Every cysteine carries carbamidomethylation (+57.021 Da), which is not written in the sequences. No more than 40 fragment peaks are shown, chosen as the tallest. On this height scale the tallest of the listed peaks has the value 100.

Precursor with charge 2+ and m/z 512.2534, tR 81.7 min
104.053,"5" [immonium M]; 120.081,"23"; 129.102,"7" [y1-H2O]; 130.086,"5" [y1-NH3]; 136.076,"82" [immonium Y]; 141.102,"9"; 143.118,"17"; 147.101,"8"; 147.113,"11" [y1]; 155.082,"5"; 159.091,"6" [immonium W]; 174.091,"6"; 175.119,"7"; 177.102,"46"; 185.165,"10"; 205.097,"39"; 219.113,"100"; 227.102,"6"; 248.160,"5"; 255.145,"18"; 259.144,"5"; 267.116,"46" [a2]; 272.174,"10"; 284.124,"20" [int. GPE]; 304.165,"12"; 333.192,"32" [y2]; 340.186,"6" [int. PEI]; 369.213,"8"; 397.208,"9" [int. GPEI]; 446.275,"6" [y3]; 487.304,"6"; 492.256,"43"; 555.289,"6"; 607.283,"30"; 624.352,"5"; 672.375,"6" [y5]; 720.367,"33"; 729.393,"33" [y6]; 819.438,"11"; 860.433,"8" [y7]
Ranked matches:
1. YMGPEIWK | secure, 99%
PTMs: none | Theoretical neutral mass: 1022.4895 Da | Precursor error: +2.6 ppm | Share of listed intensity explained: 38% | Backbone bonds with an ion: 6 of 7 | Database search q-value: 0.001 | Protein: non-specific serine/threonine protein kinase (CHLRE_12g560350v5, A0A2K3D5H6) | Species: Chlamydomonas reinhardtii | Observed mass: 1022.492 Da | Specificity: one end was not made by the enzyme

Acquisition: The sample was sourced from Chlamydomonas reinhardtii. Enzyme used for proteolysis: trypsin. Acquisition details: instrument Q Exactive HF, fragmentation HCD.